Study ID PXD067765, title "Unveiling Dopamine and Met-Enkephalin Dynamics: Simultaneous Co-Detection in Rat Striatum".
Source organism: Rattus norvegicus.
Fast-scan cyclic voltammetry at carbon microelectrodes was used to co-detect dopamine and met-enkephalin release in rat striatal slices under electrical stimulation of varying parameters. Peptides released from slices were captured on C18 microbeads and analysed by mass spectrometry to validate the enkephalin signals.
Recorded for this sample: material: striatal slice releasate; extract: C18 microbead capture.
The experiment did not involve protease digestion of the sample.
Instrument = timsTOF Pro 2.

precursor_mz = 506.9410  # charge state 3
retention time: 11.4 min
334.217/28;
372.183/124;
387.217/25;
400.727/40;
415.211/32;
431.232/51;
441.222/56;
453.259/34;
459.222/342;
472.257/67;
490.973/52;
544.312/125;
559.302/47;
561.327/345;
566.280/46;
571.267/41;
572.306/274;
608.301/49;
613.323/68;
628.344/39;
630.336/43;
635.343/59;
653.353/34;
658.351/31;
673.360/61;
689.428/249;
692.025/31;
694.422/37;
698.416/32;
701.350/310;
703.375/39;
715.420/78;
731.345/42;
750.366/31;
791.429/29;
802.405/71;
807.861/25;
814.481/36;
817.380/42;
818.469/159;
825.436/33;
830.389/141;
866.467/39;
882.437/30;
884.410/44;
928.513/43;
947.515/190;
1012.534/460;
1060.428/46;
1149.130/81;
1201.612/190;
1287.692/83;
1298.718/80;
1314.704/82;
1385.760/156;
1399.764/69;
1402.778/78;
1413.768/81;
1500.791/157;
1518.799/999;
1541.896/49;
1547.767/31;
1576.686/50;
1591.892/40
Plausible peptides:
1. RTNSLEEKSRLVS: secure, 99%
Calculated monoisotopic mass: 1517.8162 Da | Mass error: -9.9 ppm | Cleavages seen: 8 of 12 | Source protein: Glutamate decarboxylase 1 (Gad1, P18088) | Taxon: Rattus norvegicus
Labelled peaks: 400.727: y7-H2O^2+, 431.232: a4, 441.222: b4-H2O, 459.222: b4, 544.312: y5-NH3, 561.327: y5, 572.306: b5, 673.360: y12-NH3^2+, 689.428: y6, 701.350: b6, 802.405: a7, 818.469: y7, 830.389: b7, 947.515: y8, 1201.612: b10, 1314.704: b11, 1385.760: a12, 1413.768: b12, 1518.799: prec